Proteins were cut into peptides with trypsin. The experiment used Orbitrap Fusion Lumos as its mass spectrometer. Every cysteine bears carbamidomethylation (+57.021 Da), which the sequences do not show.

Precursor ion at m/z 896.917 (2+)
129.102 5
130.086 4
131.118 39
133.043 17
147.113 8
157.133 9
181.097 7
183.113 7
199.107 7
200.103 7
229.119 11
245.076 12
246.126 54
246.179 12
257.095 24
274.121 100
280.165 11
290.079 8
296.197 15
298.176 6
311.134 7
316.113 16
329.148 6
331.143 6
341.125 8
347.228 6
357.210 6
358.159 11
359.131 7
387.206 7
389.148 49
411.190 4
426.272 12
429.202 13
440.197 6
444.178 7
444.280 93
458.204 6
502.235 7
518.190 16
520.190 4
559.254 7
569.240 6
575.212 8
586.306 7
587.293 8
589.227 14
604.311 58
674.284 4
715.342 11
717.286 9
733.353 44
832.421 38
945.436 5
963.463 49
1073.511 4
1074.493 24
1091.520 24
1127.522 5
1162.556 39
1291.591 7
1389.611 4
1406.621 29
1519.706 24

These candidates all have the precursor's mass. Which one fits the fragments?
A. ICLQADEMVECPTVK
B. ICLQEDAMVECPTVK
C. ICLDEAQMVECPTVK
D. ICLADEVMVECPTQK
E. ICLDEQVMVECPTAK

Best fit: C

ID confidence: 99%
Fragment annotation:
y1-H2O	129.10
y1-NH3	130.09
imm(C(cam))	133.04
y1	147.11
internal-PT-H2O	181.10
internal-PT	199.11
internal-AQ	200.10
internal-LD	229.12
internal-DE	245.08
a2	246.13
y2	246.18
b2	274.12
internal-PTV-H2O	280.17
internal-EC	290.08
internal-PTV	298.18
internal-DEA	316.11
internal-AQM	331.14
y3	347.23
internal-LDE	358.16
b3	387.21
internal-CLD	389.15
y4-H2O	426.27
y4	444.28
internal-CPTV	458.20
b4	502.24
internal-CLDE	518.19
internal-MVEC	520.19
y5-H2O	586.31
y5	604.31
y6-H2O	715.34
y6	733.35
y7	832.42
y8	963.46
y9-H2O	1073.51
y9-NH3	1074.49
y9	1091.52
y10	1162.56
y11	1291.59
y12-NH3	1389.61
y12	1406.62
y13	1519.71